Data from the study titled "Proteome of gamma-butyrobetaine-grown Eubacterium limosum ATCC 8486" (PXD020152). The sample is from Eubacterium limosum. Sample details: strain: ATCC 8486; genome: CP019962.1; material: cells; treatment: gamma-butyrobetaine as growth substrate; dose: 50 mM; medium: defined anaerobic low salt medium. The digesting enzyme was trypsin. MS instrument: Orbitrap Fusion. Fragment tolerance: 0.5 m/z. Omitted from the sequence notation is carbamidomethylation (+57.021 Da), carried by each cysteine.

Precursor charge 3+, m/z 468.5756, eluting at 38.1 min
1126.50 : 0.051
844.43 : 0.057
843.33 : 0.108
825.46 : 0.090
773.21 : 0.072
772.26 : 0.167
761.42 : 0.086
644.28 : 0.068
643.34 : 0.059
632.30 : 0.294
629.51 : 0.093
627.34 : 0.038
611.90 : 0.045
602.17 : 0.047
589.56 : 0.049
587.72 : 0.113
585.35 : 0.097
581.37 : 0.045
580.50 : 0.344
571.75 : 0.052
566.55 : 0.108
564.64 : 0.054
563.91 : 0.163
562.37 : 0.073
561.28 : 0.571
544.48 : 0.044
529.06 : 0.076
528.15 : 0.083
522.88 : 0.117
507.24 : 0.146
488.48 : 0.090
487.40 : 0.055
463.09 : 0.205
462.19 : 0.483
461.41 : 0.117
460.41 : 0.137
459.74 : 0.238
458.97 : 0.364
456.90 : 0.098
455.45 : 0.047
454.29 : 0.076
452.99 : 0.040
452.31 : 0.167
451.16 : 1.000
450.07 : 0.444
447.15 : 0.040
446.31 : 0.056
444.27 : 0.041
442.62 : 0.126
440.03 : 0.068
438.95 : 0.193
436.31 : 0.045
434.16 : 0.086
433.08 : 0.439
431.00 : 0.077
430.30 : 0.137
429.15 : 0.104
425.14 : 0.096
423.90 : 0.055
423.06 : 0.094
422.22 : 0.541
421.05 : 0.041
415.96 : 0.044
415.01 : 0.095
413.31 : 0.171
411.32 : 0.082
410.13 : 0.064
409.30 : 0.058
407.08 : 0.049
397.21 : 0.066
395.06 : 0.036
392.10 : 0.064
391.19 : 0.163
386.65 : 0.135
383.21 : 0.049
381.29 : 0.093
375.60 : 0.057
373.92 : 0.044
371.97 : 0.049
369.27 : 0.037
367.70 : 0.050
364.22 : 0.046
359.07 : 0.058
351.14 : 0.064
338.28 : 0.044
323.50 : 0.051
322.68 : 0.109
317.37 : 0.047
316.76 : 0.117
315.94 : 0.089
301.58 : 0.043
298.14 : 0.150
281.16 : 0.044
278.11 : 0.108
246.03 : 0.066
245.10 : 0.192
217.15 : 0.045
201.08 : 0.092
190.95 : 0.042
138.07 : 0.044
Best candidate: DEALVDEAVALMK
Certainty: confident
Modifications: none | Chemical formula: C60H102N14O22S | Calculated monoisotopic mass: 1402.7014 Da | Matched intensity: 43% | Backbone bonds with an ion: 10 of 12 | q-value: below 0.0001
Labelled peaks:
245.10 → b2
278.11 → y2
281.16 → y5^2+
298.14 → b3-18
316.76 → y6^2+
381.29 → y7^2+
386.65 → b7^2+
391.19 → y3
413.31 → b8-18^2+
422.22 → b8^2+
429.15 → b4
438.95 → y8^2+
462.19 → y4
463.09 → y4 isotope
488.48 → y9^2+
507.24 → b10^2+
528.15 → b5
561.28 → y5
562.37 → y5 isotope
563.91 → b11^2+
580.50 → y11^2+
629.51 → b12^2+
632.30 → y6
643.34 → b6
761.42 → y7
772.26 → b7
773.21 → b7 isotope
843.33 → b8
844.43 → b8 isotope
1126.50 → b11